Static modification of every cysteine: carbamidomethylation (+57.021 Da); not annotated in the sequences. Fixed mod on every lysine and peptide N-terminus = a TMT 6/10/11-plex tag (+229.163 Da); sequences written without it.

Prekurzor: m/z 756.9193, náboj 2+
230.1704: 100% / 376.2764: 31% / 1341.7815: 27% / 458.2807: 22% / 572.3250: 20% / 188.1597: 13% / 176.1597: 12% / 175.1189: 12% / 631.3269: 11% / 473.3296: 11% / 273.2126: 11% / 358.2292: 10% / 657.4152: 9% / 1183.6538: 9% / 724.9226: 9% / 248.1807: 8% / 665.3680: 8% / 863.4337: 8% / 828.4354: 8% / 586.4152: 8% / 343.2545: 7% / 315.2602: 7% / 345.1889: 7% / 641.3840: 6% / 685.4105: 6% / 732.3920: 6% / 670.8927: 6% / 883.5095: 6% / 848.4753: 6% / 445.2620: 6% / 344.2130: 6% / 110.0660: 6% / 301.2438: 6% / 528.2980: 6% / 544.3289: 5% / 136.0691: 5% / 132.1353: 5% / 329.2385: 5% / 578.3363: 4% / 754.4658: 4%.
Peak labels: 230.1704 -> cleaved tag; 315.2602 -> a1; 343.2545 -> b1; 376.2764 -> y1; 458.2807 -> b2; 544.3289 -> a3; 572.3250 -> b3; 578.3363 -> y3; 657.4152 -> a4; 665.3680 -> y4; 685.4105 -> b4; 828.4354 -> y5; 848.4753 -> b5
Proposed sequence: LDNIYSSDK
Chance of being right: 99%
Alternatives: none
Mods: only the fixed ones; Matched intensity: 51%; Cleavages seen: 7 of 8; Measured neutral mass: 1511.824 Da; Residues the ladder does not order: S7-D8

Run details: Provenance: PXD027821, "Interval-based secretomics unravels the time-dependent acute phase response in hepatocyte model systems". This one is from Homo sapiens. Sample details: material: secretome (cell culture supernatant). Proteolytic enzyme: trypsin. MS instrument: Q Exactive.